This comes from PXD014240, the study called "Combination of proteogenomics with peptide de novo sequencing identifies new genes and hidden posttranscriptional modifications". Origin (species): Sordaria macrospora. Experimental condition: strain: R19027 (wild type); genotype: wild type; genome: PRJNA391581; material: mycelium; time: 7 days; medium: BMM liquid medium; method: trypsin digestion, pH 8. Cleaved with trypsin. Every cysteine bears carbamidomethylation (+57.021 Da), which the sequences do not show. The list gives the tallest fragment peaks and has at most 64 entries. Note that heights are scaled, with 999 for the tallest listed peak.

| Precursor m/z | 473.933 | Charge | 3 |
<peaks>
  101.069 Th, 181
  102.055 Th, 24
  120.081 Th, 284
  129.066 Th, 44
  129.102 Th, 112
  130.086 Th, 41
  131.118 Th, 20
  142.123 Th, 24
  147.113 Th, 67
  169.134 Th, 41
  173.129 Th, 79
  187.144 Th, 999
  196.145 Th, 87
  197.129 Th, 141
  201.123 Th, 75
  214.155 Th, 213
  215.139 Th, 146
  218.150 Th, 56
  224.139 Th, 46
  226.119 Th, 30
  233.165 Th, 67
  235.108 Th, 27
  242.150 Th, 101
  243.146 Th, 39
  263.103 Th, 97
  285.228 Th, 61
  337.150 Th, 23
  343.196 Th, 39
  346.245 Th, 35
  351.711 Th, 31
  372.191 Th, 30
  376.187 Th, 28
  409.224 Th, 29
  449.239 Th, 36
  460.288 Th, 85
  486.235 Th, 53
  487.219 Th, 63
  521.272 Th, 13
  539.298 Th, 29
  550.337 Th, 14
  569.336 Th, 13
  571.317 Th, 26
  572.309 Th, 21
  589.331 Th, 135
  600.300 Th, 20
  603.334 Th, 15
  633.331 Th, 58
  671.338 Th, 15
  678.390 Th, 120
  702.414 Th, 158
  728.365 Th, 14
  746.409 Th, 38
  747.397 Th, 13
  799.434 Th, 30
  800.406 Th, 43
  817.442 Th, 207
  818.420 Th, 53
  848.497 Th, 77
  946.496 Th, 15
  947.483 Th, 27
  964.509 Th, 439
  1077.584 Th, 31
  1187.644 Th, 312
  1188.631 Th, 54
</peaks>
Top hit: TLQIFDLENKAK
Probability correct: 0.99
Modified residues: none | Chemical formula: C64H106N16O20 | Calculated monoisotopic mass: 1418.7769 Da | Share of listed intensity explained: 75% | Backbone bonds with an ion: 10 of 11 | From protein: Clathrin heavy chain (SMACR_05963, A0A8S8ZQY1) | Position in protein: 90-101 | Taxon: Sordaria macrospora | Measured neutral mass: 1418.777 Da | Stretches of unproven order: T1-L2
Ion assignments:
<peaks>
  101.069 Th, 181 none
  102.055 Th, 24 imm E
  120.081 Th, 284 imm F
  129.066 Th, 44 none
  129.102 Th, 112 y1-H2O
  130.086 Th, 41 y1-NH3
  131.118 Th, 20 none
  142.123 Th, 24 none
  147.113 Th, 67 y1
  169.134 Th, 41 none
  173.129 Th, 79 none
  187.144 Th, 999 a2
  196.145 Th, 87 none
  197.129 Th, 141 b2-H2O
  201.123 Th, 75 y2-NH3
  214.155 Th, 213 int. LQ-CO
  215.139 Th, 146 b2
  218.150 Th, 56 y2
  224.139 Th, 46 none
  226.119 Th, 30 none
  233.165 Th, 67 none
  235.108 Th, 27 int. FD-CO
  242.150 Th, 101 int. LQ
  243.146 Th, 39 int. NK
  263.103 Th, 97 int. FD
  285.228 Th, 61 none
  337.150 Th, 23 none
  343.196 Th, 39 b3
  346.245 Th, 35 y3
  351.711 Th, 31 y6^2
  372.191 Th, 30 none
  376.187 Th, 28 int. IFD
  409.224 Th, 29 y7^2
  449.239 Th, 36 none
  460.288 Th, 85 y4
  486.235 Th, 53 none
  487.219 Th, 63 none
  521.272 Th, 13 none
  539.298 Th, 29 y9^2
  550.337 Th, 14 none
  569.336 Th, 13 none
  571.317 Th, 26 y5-H2O
  572.309 Th, 21 y5-NH3
  589.331 Th, 135 y5
  600.300 Th, 20 none
  603.334 Th, 15 y10^2
  633.331 Th, 58 none
  671.338 Th, 15 none
  678.390 Th, 120 none
  702.414 Th, 158 y6
  728.365 Th, 14 none
  746.409 Th, 38 none
  747.397 Th, 13 none
  799.434 Th, 30 y7-H2O
  800.406 Th, 43 none
  817.442 Th, 207 y7
  818.420 Th, 53 none
  848.497 Th, 77 none
  946.496 Th, 15 y8-H2O
  947.483 Th, 27 y8-NH3
  964.509 Th, 439 y8
  1077.584 Th, 31 none
  1187.644 Th, 312 y10-H2O
  1188.631 Th, 54 y10-NH3
</peaks>